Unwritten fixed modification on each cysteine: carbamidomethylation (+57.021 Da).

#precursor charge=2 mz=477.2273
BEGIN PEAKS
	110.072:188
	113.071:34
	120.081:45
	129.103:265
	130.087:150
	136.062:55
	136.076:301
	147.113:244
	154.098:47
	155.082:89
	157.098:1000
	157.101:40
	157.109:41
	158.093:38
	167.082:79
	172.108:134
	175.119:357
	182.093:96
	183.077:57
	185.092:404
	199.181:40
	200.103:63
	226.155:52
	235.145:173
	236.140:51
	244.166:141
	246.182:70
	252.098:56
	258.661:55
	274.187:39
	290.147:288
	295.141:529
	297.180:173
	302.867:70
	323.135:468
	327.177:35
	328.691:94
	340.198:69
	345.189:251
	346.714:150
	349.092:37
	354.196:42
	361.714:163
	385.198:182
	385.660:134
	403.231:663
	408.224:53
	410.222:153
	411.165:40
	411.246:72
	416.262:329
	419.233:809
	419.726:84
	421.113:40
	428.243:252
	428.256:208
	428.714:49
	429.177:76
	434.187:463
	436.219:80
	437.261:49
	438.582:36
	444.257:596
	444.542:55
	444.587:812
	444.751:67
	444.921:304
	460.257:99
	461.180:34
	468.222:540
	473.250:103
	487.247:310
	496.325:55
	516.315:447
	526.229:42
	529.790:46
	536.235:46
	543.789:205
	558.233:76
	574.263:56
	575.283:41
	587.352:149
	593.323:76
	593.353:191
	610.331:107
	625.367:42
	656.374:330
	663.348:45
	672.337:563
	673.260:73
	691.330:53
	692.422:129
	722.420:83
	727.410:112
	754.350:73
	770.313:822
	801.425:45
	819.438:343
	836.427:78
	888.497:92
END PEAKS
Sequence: QAS(ph)ALIDR, 99%
Cleavages seen: 6 of 7
Precursor neutral mass: 952.440 Da
Residues whose order the peaks leave open: Q1-A2
Labelled peaks: 157.109: y1-H2O; 158.093: y1-NH3; 172.108: a2; 175.119: y1; 182.093: b2-H2O; 183.077: b2-NH3; 200.103: b2; 258.661: y4++; 290.147: y2; 328.691: y6-H3PO4++; 349.092: b3-H2O; 403.231: y3; 421.113: b4-NH3; 428.243: precursor-H3PO4++; 468.222: precursor-H2O++; 516.315: y4; 587.352: y5; 656.374: y6-H3PO4; 727.410: y7-H3PO4; 754.350: y6

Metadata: Sample: Homo sapiens. Experimental condition: material: brain tissue, entorhinal cortex; clinical group: Alzheimer's disease (Braak stage III-IV); extract: Fe(III)-IMAC phosphopeptide enrichment. For digestion, trypsin was used. The measurements used Q Exactive HF as the mass spectrometer and HCD for fragmentation.